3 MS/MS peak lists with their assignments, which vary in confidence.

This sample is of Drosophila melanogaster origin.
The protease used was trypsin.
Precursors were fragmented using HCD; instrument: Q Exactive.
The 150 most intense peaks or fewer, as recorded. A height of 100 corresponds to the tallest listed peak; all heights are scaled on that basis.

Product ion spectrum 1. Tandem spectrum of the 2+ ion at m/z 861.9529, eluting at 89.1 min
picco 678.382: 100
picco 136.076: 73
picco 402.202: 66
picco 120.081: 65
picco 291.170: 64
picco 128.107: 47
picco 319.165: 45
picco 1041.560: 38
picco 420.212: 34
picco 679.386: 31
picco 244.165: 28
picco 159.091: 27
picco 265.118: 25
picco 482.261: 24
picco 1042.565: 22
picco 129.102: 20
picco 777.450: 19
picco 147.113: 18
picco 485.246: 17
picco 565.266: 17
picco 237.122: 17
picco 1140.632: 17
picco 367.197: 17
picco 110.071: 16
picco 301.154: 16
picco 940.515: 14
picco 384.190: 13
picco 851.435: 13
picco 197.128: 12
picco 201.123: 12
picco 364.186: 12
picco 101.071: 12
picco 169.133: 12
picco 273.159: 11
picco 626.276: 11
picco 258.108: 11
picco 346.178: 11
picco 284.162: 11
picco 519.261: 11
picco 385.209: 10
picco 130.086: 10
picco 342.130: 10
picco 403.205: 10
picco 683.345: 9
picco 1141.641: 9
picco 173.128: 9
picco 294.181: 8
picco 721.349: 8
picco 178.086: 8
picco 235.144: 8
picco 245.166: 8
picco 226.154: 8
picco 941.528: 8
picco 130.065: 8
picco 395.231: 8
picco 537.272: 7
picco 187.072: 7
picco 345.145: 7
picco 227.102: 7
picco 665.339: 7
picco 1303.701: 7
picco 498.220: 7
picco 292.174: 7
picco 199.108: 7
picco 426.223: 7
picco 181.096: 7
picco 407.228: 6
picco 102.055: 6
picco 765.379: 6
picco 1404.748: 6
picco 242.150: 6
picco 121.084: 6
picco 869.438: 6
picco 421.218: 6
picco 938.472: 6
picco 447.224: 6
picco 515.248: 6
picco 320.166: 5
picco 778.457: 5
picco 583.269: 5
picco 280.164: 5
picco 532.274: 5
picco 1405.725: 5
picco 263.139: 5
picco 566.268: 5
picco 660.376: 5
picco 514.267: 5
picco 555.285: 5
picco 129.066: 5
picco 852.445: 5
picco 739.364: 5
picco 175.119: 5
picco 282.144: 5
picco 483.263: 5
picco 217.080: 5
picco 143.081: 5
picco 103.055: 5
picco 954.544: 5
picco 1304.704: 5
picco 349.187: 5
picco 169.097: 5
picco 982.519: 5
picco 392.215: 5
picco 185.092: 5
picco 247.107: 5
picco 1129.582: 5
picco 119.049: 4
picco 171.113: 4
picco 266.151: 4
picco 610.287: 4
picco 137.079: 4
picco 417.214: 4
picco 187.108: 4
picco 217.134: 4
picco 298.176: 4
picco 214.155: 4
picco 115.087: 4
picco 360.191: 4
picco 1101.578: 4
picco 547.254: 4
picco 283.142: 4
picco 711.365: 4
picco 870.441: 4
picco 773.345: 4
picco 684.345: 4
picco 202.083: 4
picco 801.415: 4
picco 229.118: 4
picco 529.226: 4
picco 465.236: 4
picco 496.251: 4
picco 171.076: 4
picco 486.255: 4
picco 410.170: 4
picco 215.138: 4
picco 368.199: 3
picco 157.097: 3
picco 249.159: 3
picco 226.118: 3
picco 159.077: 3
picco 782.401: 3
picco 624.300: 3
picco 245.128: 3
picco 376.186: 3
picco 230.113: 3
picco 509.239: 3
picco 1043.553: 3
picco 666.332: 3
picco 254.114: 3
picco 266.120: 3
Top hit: (+42.01)-LYTYVTYVPVSTFK (prob. 80%)
Fragment ions: 120.081: imm. F, 121.084: imm. F 13C, 128.107: a1, 129.102: y1-H2O, 130.086: y1-NH3, 136.076: imm. Y, 137.079: imm. Y 13C, 147.113: y1, 169.097: int VS-H2O, 169.133: int VP-CO, 173.128: int VT-CO, 187.108: int VS, 197.128: int VP, 201.123: int VT, 235.144: int YV-CO, 237.122: int YT-CO, 247.107: int YT-H2O, 263.139: int YV, 265.118: int YT, 266.120: int YT 13C, 266.151: int PVS-H2O, 284.162: int PVS, 291.170: a2, 292.174: a2 13C, 294.181: y2, 301.154: b2-H2O, 319.165: b2, 320.166: b2 13C, 346.178: int TYV-H2O, 360.191: int YVP, 364.186: int TYV, 385.209: int PVST, 392.215: a3, 395.231: y3, 402.202: b3-H2O, 403.205: b3-H2O 13C, 420.212: b3, 421.218: b3 13C, 465.236: y4-NH3, 482.261: y4, 483.263: y4 13C, 532.274: int PVSTF, 565.266: b4-H2O, 566.268: b4-H2O 13C, 660.376: y6-H2O, 678.382: y6, 679.386: y6 13C, 765.379: b6-H2O, 777.450: y7, 778.457: y7 13C, 940.515: y8, 1041.560: y9, 1042.565: y9 13C, 1140.632: y10, 1141.641: y10 13C, 1303.701: y11, 1304.704: y11 13C, 1404.748: y12

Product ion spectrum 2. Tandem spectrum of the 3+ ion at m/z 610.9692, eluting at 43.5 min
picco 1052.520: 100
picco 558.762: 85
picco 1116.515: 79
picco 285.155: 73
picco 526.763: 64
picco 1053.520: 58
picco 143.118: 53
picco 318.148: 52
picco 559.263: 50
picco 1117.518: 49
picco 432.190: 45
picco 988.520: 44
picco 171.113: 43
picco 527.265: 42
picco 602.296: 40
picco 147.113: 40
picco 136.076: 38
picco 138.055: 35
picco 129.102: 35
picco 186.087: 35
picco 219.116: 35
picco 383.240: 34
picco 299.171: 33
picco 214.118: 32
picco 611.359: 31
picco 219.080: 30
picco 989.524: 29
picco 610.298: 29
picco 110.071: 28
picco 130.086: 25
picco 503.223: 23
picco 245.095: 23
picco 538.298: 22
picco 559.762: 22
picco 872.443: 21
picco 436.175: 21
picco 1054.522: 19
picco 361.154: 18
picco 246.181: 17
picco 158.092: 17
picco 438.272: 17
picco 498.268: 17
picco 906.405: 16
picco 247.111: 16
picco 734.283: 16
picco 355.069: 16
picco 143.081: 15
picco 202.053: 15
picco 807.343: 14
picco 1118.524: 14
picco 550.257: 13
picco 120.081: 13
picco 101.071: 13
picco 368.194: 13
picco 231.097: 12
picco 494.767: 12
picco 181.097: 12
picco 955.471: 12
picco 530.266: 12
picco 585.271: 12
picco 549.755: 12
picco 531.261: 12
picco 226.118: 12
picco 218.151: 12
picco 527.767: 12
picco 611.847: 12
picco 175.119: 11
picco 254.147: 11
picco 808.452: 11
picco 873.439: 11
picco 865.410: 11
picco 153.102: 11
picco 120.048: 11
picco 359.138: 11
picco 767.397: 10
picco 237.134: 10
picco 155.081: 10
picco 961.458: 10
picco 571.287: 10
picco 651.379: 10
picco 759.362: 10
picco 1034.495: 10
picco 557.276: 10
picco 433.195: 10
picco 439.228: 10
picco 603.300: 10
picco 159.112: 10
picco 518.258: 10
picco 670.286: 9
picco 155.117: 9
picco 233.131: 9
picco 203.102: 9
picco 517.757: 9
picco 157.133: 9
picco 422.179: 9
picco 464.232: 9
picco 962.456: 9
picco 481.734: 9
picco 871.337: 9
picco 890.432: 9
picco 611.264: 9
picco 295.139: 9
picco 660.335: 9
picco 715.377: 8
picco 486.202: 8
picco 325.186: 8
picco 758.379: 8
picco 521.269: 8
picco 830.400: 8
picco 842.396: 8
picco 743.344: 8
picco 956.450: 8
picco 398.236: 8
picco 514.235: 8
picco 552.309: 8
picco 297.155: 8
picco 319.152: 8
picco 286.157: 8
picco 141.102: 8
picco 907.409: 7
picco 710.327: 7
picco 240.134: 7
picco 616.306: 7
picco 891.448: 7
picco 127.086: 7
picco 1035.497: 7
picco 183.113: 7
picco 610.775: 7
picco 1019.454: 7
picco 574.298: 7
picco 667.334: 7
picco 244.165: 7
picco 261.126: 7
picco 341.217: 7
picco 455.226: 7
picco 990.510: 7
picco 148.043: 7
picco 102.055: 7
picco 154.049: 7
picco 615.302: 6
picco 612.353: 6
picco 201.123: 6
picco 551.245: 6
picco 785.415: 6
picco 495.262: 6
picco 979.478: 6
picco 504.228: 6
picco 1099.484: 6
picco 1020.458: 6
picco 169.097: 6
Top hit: VAM(+15.99)VNAIPMNM(+31.99)LDHVK (prob. 55%) or VAM(+15.99)VNAIPM(+31.99)NMLDHVK (prob. 30%)
The peaks do not settle the modification site.
Fragment ions (first sequence): 110.071: imm. H, 129.102: y1-H2O, 130.086: y1-NH3, 143.118: a2, 147.113: y1, 153.102: b2-H2O, 171.113: b2, 246.181: y2, 254.147: b3-CH4SO, 285.155: int VNA, 286.157: int VNA 13C, 299.171: int NAI, 318.148: b3, 319.152: b3 13C, 361.154: int M(+15.99)VN, 383.240: y3, 398.236: int VNAI, 432.190: int AM(+15.99)VN, 433.195: int AM(+15.99)VN 13C, 498.268: y4, 514.235: b5-NH3, 531.261: b5, 538.298: b6-CH4SO, 549.755: y9-H2O^2, 550.257: y9-H2O^2 13C, 558.762: y9^2, 559.263: y9^2 13C, 559.762: y9^2 13C2, 574.298: a6, 585.271: b6-NH3, 602.296: b6, 603.300: b6 13C, 615.302: y10^2, 651.379: b7-CH4SO, 715.377: b7, 734.283: int PMNM(+31.99)LD, 1099.484: y9-NH3, 1116.515: y9, 1117.518: y9 13C, 1118.524: y9 13C2

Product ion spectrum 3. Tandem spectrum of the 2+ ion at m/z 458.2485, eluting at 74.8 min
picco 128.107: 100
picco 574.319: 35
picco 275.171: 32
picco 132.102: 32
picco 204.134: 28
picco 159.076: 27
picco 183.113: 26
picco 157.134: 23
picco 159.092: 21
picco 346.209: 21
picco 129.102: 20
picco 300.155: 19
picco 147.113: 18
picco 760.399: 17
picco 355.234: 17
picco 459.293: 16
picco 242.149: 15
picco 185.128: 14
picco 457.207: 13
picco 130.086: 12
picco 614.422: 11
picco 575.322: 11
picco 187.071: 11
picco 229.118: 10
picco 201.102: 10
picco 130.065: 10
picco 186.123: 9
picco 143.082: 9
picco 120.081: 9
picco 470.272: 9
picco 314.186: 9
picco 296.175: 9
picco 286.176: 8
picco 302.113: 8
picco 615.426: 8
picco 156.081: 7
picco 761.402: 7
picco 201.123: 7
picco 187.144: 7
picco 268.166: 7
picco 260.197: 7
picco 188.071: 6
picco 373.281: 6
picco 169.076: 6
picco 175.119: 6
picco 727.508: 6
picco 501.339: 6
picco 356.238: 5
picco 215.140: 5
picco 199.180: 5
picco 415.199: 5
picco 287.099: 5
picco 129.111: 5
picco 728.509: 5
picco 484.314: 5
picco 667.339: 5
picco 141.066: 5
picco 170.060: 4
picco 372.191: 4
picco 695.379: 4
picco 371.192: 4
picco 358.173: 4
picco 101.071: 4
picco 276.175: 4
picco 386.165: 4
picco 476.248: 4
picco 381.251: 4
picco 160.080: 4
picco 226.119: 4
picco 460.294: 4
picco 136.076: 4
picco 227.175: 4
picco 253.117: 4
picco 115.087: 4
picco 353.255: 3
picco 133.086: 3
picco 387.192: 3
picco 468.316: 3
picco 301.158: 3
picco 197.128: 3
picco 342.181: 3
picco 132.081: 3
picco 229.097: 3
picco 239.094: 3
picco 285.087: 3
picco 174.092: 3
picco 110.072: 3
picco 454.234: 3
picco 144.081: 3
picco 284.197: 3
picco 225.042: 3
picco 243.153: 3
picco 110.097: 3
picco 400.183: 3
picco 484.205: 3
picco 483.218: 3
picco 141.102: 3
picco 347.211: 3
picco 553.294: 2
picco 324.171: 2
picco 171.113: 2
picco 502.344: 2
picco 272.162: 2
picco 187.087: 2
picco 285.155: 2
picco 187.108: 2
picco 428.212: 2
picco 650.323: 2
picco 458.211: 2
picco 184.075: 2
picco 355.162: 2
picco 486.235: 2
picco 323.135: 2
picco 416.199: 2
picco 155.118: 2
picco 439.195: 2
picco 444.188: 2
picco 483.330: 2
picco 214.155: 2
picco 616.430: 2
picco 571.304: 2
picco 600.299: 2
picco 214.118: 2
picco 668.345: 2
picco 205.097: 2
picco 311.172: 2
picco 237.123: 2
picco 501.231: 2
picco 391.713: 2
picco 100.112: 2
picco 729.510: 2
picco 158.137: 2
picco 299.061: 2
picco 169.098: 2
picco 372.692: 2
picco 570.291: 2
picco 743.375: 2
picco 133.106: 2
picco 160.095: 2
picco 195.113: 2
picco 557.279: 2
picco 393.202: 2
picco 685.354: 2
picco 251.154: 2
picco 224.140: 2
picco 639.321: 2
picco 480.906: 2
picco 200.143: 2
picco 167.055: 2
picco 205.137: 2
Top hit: QPEVQGAGK at M+2 (prob. 40%)
Fragment ions: 101.071: a1, 129.102: y1-H2O, 130.086: y1-NH3, 147.113: y1, 186.123: y2-H2O, 187.108: y2-NH3, 204.134: y2, 205.137: y2 13C, 226.119: b2, 275.171: y3, 276.175: y3 13C, 355.162: b3, 454.234: b4